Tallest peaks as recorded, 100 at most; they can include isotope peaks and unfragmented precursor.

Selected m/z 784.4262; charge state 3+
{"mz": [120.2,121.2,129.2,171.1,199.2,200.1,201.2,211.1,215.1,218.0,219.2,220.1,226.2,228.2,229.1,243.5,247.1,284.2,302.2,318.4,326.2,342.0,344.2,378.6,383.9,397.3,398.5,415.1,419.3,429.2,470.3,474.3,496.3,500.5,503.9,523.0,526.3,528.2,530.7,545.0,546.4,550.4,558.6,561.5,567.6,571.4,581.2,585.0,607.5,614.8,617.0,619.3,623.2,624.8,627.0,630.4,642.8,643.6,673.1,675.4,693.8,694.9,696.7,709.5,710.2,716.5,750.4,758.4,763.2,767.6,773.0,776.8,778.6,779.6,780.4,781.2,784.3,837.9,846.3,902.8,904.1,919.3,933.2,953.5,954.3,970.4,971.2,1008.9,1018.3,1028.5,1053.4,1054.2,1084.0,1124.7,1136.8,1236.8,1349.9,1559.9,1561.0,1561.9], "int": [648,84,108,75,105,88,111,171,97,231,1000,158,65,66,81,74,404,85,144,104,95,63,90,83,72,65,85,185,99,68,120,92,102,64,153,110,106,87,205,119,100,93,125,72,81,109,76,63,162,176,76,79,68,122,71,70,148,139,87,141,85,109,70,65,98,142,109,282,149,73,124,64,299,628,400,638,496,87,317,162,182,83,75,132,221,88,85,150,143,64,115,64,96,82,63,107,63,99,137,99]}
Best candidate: FVAETLMPLILDLEKAYADAK (firm, 99%)
PTMs: none; Elemental formula: C109H175N23O32S; Error: +3.1 ppm; Matched intensity: 30%; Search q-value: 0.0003; From protein: Tryptophan synthase beta chain (trpB, B7L1H4); Protein's organism: Methylorubrum extorquens; Precursor neutral mass: 2350.257 Da
Ions assigned:
218.0	y2 +AK
284.2	y5^2 +YAD
383.9	y7^2 +KA
1236.8	y11
619.3	y11^2
1349.9	y12 +I
675.4	y12^2
1559.9	y14 +PL
846.3	y15^2 +M
902.8	y16^2 +L
953.5	y17^2 +T
1053.4	y19^2 +AE
247.1	b2 +FV
614.8	b11^2
201.2	y2-NH3
229.1	b2-H2O
429.2	b4-H2O
219.2	a2
778.6	parent-H2O^3
120.2	immonium F

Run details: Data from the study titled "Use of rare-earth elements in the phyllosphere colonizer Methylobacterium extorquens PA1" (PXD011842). Derived from Methylorubrum extorquens PA1. The sample: strain: PA1; material: bacterial cells. Proteolysis: trypsin. Precursors were fragmented using HCD; instrument: Orbitrap Fusion. Fragment masses are of low resolution, good to about 0.5 m/z.